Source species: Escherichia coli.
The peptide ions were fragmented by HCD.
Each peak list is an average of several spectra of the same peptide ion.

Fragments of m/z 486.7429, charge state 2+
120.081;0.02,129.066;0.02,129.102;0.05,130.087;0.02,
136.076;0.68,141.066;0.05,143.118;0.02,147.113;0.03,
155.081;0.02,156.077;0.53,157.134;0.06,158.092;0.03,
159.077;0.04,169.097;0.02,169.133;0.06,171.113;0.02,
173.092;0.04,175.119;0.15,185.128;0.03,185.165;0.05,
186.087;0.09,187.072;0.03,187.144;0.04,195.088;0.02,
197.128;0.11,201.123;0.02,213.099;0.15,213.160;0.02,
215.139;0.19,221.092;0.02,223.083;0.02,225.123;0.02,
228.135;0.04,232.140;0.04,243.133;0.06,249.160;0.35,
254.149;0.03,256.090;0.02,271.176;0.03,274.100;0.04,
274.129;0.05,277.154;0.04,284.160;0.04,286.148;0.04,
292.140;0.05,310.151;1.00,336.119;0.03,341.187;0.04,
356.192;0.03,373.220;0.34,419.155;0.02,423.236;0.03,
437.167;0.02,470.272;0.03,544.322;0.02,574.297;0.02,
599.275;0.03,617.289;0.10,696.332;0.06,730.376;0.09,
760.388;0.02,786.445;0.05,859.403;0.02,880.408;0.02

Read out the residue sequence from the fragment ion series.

Given a precursor m/z of 486.7429 and a charge of 2+, the neutral mass equals 971.471 Da.

From the C-terminus, the y series, with water plus one proton (19.018) as its origin:
y1 156.077: +137.059 = H
y2 213.099: +57.022 = G
y3 310.151: +97.052 = P
y4 423.236: +113.085 = L/I
y? 696.332: +273.096 = tentatively S + W, order unknown
y? 859.403: +163.071 = Y
Last y -> MH+ (whole peptide): 113.08 = L/I

b ions read from the N-terminal end; the starting point is a proton (1.007):
b2 277.154: +276.147 = tentatively L/I + Y, order unknown
b? 760.388: +483.234 = a stretch of undetermined residues
The whole peptide (MH+ - H2O) lies 194.08 above the last b ion, matching tentatively G + H, order unknown

So far the sequence reads LY<273.096>LPGH, with masses in place of the unread parts. Mass does not tell L from I, so L stands for either.

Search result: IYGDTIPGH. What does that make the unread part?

GDT accounts for the 273.096 gap (calc. 273.096).
Whole peptide: calculated 971.471 Da, measured 971.471.

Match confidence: 99%
Ions assigned:
136.076  imm Y
155.081  internal-PG
156.077  y1
187.144  internal-TI-CO
195.088  y2-H2O
197.128  internal-TI-H2O
213.099  y2
215.139  internal-TI
221.092  internal-YG
249.160  a2
256.090  internal-GDT-H2O
274.100  internal-GDT
277.154  b2
292.140  y3-H2O
310.151  y3
336.119  internal-YGD
423.236  y4
437.167  internal-YGDT
696.332  y7
760.388  b7
859.403  y8